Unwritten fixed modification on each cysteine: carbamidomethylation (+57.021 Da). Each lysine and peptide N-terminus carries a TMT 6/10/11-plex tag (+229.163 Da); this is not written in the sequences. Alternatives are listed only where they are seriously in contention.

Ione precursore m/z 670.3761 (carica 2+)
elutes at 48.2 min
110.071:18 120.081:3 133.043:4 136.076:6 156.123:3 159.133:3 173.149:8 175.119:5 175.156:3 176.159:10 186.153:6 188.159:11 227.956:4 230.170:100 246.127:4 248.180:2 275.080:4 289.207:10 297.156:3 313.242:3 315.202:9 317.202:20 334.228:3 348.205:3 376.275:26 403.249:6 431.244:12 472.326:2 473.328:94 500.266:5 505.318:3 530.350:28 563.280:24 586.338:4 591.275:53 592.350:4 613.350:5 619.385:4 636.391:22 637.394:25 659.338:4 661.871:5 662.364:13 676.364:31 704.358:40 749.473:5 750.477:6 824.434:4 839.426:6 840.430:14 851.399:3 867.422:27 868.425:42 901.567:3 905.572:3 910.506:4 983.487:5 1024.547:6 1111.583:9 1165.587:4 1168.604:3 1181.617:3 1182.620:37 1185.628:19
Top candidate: SNCIYPK
Estimated confidence: firm, 99%
Explained intensity: 57% | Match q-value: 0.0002 | Protein match: Ribosomal RNA processing protein 1 homolog (Nnp-1, Q9VJZ7) | Protein's organism: Drosophila melanogaster | Observed mass: 1338.738 Da
Peak labels: imm. C(cam) (133.043); imm. Y (136.076); cleaved tag (230.170); internal-NC (275.080); a1 (289.207); b1 (317.202); y1 (376.275); a2 (403.249); b2 (431.244); y2 (473.328); a3 (563.280); b3 (591.275); y3 (636.391); a4 (676.364); b4 (704.358); y4 (749.473); a5 (839.426); b5 (867.422)

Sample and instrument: The sample was obtained from Drosophila melanogaster. Digest: trypsin. The measurements used Orbitrap Fusion as the mass spectrometer and HCD for fragmentation.